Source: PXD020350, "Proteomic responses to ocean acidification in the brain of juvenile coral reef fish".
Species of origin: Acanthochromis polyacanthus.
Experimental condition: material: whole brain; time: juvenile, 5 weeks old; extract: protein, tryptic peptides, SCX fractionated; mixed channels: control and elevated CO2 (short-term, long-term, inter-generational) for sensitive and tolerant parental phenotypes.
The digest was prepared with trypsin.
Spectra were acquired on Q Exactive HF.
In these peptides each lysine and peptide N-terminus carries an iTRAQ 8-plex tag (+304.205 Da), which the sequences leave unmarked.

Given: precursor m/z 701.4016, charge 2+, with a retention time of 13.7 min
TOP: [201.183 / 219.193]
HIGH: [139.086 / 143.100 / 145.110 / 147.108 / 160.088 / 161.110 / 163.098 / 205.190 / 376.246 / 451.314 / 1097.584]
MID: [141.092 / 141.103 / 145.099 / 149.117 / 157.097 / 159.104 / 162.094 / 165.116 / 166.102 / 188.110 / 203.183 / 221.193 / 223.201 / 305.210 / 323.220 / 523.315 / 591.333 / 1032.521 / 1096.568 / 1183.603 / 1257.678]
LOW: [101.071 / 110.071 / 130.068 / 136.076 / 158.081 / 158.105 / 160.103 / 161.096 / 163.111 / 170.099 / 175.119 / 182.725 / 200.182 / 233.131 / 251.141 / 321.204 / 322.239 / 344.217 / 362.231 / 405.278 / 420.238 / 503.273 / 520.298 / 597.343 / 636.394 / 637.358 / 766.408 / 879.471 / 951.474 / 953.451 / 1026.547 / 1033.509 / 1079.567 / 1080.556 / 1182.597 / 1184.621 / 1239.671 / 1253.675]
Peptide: AFGGEGQK
Confidence: 90%
Calculated monoisotopic mass: 1400.7873 Da
Precursor mass error: +0.9 ppm
Share of listed intensity explained: 12%
Source protein: NSFL1 cofactor p47 (A0A3Q1GJU4)
Residues: 254-261
Organism: Acanthochromis polyacanthus
Stretches of unproven order: G6-Q7
Peak identities: 101.071 = immonium Q, 305.210 = whole tag, 376.246 = b1, 451.314 = y1, 523.315 = b2, 636.394 = y3, 637.358 = b4, 766.408 = b5, 879.471 = y6, 951.474 = b7, 1026.547 = y7